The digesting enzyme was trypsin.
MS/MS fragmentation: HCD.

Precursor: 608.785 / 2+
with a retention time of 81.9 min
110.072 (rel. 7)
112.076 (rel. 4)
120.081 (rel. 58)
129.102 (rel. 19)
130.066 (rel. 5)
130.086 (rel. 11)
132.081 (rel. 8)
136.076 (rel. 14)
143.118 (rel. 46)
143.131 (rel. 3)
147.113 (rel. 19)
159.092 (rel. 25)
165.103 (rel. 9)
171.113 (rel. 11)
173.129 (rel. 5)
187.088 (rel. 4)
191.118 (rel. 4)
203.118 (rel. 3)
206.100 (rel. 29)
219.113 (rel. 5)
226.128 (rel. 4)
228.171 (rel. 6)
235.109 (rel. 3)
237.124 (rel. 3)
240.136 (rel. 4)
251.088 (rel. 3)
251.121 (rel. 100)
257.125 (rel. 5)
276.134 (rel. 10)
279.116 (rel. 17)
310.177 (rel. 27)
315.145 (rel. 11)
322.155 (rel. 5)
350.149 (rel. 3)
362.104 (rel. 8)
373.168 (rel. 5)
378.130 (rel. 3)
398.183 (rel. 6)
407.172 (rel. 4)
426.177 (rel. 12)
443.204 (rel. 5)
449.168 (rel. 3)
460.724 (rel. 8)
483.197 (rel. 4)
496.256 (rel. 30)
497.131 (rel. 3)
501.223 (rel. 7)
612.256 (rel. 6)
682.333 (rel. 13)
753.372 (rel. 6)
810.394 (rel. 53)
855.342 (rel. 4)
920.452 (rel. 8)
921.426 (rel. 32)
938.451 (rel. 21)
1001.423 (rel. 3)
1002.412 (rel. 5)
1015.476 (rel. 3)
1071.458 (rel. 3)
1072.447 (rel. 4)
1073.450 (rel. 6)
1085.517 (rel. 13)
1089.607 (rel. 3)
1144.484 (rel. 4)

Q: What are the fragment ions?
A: 251.12 -> a2; 120.08 -> imm(F); 810.39 -> y6; 921.43 -> y7-NH3; 496.26 -> y3; 310.18 -> y2; 159.09 -> imm(W); 938.45 -> y7; 129.10 -> y1-H2O; 147.11 -> y1; 279.12 -> b2; 136.08 -> imm(Y); 1085.52 -> y8; 682.33 -> y4; 315.15 -> internal-GAW; 130.09 -> y1-NH3; 276.13 -> internal-FQ; 501.22 -> internal-GAWW; 753.37 -> y5; 322.16 -> internal-WY-CO; 257.13 -> internal-QGA; 443.20 -> internal-QGAW; 373.17 -> internal-WW; 407.17 -> b3; 350.15 -> internal-WY

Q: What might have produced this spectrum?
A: MFQGAWWYK
Chance of being right: 99%

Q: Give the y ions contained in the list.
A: y1, y2, y3, y4, y5, y6, y7 and y8.

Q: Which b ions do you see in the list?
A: b2 and b3.

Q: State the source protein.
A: Ficolin-2 (FCN2, Q15485), residues 260 to 268.